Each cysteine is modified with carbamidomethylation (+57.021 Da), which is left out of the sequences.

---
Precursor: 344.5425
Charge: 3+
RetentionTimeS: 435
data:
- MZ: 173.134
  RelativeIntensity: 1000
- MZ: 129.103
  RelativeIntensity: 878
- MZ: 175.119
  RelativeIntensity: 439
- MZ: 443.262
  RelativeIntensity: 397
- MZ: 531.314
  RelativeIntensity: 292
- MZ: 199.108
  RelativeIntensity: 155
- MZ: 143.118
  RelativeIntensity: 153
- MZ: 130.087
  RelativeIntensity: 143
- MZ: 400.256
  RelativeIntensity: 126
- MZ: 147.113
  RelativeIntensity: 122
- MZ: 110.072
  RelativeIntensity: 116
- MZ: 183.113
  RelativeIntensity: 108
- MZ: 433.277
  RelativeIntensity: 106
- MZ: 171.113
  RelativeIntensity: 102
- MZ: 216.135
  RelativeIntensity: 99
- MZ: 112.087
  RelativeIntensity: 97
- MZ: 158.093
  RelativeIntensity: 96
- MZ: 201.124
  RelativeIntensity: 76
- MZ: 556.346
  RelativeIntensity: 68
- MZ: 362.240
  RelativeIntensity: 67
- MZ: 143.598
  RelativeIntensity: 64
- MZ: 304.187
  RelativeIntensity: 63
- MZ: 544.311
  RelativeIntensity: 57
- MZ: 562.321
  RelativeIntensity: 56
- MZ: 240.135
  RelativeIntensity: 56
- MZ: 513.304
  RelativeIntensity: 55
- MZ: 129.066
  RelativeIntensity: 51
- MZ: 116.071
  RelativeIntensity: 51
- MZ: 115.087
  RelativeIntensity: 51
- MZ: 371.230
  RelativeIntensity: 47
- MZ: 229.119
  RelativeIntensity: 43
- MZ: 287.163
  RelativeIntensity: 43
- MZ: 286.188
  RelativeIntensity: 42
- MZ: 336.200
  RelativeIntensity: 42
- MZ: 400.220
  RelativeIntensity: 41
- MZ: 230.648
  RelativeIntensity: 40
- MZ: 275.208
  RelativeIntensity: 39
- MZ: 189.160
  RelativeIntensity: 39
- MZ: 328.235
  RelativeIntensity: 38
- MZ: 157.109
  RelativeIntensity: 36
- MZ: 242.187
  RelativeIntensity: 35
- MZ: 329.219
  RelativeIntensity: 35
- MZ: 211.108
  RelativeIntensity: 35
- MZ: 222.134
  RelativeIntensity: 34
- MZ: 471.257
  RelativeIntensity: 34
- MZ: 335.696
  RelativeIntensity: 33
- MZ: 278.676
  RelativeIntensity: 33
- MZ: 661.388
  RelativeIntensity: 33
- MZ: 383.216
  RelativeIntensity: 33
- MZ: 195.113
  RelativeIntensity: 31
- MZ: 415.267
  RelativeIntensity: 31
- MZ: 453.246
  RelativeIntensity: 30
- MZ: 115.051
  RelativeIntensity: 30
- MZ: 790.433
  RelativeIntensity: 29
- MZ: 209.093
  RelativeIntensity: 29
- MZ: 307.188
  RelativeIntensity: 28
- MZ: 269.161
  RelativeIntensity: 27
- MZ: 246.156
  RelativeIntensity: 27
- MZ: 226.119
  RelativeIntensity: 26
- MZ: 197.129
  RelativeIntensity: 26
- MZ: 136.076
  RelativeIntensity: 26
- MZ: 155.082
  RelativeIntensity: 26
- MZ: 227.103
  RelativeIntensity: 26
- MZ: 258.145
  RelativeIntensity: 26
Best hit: LKEVEASKK (prob. 99%)
Modifications: none | Calculated mass: 1030.6023 Da | Bonds covered: 7 of 8 | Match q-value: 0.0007 | Protein: Protein kinase C and casein kinase II substrate protein 3 (Pacsin3, Q99JB8) | Residues: 147-155 | Organism: Mus musculus | Measured neutral mass: 1030.606 Da
Fragment assignments:
- y_1-H2O, 129.10
- y_1-NH3, 130.09
- y_1, 147.11
- y_4, 433.28
- y_3, 362.24
- y_5-H2O, 544.31
- y_5, 562.32
- b_3, 371.23
- y_2, 275.21
- b_2, 242.19
- b_6(2+), 335.70
- y_6, 661.39
- y_4-H2O, 415.27
- y_7, 790.43

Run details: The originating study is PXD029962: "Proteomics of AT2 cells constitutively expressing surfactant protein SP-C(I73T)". Taxonomy: Mus musculus. Experimental condition: strain: C57BL/6J; material: isolated lung alveolar type 2 cells; genotype: Sftpc I73T knock-in (I73T/CreERT). Enzyme used for proteolysis: trypsin. Fragment spectra were generated by HCD and measured on Q Exactive HF.